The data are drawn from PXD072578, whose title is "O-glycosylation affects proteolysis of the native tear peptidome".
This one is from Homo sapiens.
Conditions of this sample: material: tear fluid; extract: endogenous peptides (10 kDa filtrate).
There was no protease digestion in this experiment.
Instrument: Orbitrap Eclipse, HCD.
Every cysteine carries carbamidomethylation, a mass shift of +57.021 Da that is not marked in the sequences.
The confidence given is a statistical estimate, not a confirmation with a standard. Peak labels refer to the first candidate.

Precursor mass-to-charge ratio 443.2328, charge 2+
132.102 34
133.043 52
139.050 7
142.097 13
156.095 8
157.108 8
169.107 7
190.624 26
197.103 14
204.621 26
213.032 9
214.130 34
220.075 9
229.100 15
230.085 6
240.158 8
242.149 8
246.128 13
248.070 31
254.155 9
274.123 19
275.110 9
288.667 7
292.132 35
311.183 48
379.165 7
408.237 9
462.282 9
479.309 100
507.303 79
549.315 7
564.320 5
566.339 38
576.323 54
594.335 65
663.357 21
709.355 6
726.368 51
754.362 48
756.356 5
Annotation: 132.102 [y1 +I] | 292.132 [y2 +C] | 379.165 [y3 +S] | 214.130 [b2 +RG] | 311.183 [b3 +P] | 408.237 [b4 +P] | 204.621 [b4++] | 507.303 [b5 +V] | 254.155 [b5++] | 594.335 [b6 +S] | 754.362 [b7 +C] | 274.123 [y2-H2O] | 197.103 [b2-NH3] | 576.323 [b6-H2O] | 288.667 [b6-H2O++] | 479.309 [a5] | 566.339 [a6] | 726.368 [a7] | 220.075 [int(SC-CO)] | 248.070 [int(SC)] | 133.043 [imm. C(cam)]
Proposed sequence: RGPPVSCI (near certain, 99%)
PTMs: only the fixed ones | Molecular formula: C37H64N12O11S | Precursor mass error: -3.1 ppm | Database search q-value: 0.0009 | From protein: Lactotransferrin (LTF, P02788) | Location: 49-56 | Measured neutral mass: 884.451 Da